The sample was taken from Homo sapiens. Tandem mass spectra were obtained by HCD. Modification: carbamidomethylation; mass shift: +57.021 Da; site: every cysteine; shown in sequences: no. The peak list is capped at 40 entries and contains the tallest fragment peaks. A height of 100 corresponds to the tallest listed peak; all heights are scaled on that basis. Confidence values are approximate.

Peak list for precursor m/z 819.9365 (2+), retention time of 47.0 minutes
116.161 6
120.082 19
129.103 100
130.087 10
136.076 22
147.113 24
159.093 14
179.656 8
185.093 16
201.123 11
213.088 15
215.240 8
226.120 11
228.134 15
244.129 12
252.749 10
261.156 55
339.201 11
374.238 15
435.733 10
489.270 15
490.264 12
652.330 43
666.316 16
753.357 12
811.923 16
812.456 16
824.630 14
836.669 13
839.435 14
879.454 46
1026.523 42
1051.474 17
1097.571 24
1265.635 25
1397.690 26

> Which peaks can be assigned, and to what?
147.113 is y1 +K | 261.156 is y2 +N | 374.238 is y3 +I | 489.270 is y4 +D | 652.330 is y5 +Y | 879.454 is y7 +NL | 1026.523 is y8 +F | 1097.571 is y9 +A | 1397.690 is y11 +NW | 1265.635 is b10 | 129.103 is y1-H2O | 130.087 is y1-NH3 | 244.129 is y2-NH3 | 339.201 is b3-NH3 | 228.134 is internal LN | 120.082 is immonium F | 136.076 is immonium Y | 159.093 is immonium W

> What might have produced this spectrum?
KLNWAFNLYDINK
Match confidence: secure

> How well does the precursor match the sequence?
The computed m/z is 819.9356; the error is therefore +1.1 ppm.

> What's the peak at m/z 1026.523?
m/z 1026.523 is identified as y8, representing the last 8 residues (FNLYDINK), charge 1+.